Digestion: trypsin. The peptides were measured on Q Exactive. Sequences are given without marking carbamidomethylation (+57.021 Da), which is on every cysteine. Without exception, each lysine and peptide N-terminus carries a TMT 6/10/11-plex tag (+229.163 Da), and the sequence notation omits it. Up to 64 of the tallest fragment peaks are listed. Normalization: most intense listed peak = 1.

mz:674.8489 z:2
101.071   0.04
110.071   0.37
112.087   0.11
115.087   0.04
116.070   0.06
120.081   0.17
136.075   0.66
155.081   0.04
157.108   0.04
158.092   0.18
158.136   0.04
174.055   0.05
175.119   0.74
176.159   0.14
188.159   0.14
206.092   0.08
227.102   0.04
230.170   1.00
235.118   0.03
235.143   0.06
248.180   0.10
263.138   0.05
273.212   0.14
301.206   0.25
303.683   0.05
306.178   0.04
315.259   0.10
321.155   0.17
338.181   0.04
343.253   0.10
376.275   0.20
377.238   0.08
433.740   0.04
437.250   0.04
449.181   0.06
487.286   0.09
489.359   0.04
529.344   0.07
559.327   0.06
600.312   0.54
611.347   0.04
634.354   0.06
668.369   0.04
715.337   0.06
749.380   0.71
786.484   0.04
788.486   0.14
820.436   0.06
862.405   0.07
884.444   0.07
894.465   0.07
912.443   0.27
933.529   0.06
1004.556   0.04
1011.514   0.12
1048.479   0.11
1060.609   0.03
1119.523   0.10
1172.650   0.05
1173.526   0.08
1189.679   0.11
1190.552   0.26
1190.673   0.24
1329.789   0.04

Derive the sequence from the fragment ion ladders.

Precursor (2+) at m/z 674.8489: neutral mass 1347.683 Da.

y ladder, read from the C-terminal end, beginning with water plus a proton (19.018):
y1 175.119: +156.101 = R
y2 338.181: +163.062 = Y
y3 437.250: +99.069 = V
y4 600.312: +163.062 = Y
y5 715.337: +115.025 = a gap consistent with D
y6 862.405: +147.068 = F
y7 1048.479: +186.074 = W
MH+ - last y ion: 300.21 = A with the terminal +229.16

From the N-terminus, the b series, with one proton (1.007) as its origin:
b1 301.206: +300.199 = A with the terminal +229.16
b2 487.286: +186.080 = W
b3 634.354: +147.068 = F
b4 749.380: +115.026 = a gap consistent with D
b5 912.443: +163.063 = Y
b6 1011.514: +99.071 = V
The whole peptide (MH+ - H2O) lies 319.17 above the last b ion, matching a gap that may be R + Y (this step gives no order)

Together the steps give AWF[gap 115.026]YVYR, with each open stretch written as its mass.

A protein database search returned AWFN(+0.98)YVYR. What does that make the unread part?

115.026 Da is N(+0.98), whose residues add up to 115.027.
Peptide mass: 1347.681 Da (calculated).

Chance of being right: 0.99
Peak assignments:
175.12,y1
338.18,y2
437.25,y3
600.31,y4
715.34,y5
862.41,y6
1048.48,y7
301.21,b1
487.29,b2
634.35,b3
749.38,b4
912.44,b5
1011.51,b6
157.11,y1-H2O
158.09,y1-NH3
321.16,y2-NH3
273.21,a1
884.44,a5
235.14,internal YV-CO
263.14,internal YV
449.18,internal WFN(+0.98)
112.09,imm R-NH3
120.08,imm F
136.08,imm Y
230.17,tag ion